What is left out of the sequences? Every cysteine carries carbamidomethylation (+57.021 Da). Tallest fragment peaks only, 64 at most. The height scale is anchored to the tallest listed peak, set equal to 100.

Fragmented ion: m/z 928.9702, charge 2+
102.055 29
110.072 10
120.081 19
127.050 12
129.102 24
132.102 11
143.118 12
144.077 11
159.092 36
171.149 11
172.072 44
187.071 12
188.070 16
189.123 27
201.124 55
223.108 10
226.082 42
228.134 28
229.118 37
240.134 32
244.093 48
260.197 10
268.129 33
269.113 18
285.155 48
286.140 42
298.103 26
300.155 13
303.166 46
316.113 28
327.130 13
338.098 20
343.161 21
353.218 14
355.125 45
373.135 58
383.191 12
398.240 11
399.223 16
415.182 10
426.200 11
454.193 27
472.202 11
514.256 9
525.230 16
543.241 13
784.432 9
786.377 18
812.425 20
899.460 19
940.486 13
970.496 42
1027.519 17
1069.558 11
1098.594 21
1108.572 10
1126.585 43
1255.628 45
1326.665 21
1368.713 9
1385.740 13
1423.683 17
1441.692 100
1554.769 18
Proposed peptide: ENEVALRQSVEADINGL
Reliability: 0.99
Chemical formula: C77H129N23O30
Calculated mass: 1855.9276 Da
Matched intensity: 74%
Bond coverage: 14 of 16
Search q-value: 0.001
From protein: Keratin, type I cytoskeletal 10 (KRT10, P13645)
Position in protein: 239-255
Stretches of unproven order: E1-N2, L6-R7
Fragment matches: 102.06 (a1); 132.10 (y1); 144.08 (NG-CO internal); 172.07 (NG internal); 187.07 (AD internal); 189.12 (y2); 201.12 (EV-CO internal); 226.08 (b2-H2O); 228.13 (IN internal); 229.12 (EV internal); 244.09 (b2); 285.16 (y3-H2O); 286.14 (y3-NH3); 298.10 (EAD-H2O internal); 300.16 (EVA internal); 303.17 (y3); 316.11 (EAD internal); 343.16 (NEV internal); 355.13 (b3-H2O); 373.14 (b3); 398.24 (y4-H2O); 399.22 (y4-NH3); 415.18 (VEAD internal); 454.19 (b4-H2O); 472.20 (b4); 514.26 (b9^2); 525.23 (b5-H2O); 543.24 (b5); 784.43 (a7); 812.43 (b7); 940.49 (b8); 1027.52 (b9); 1098.59 (a10); 1108.57 (b10-H2O); 1126.59 (b10); 1255.63 (b11); 1326.67 (b12); 1368.71 (y13-NH3); 1385.74 (y13); 1423.68 (b13-H2O); 1441.69 (b13); 1554.77 (b14)

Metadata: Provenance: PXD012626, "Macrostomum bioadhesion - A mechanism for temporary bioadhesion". Taxonomy: Macrostomum lignano. Sample details: strain: DV1; material: adhesive footprints. Cleavage enzyme: chymotrypsin. These are HCD spectra acquired on Q Exactive.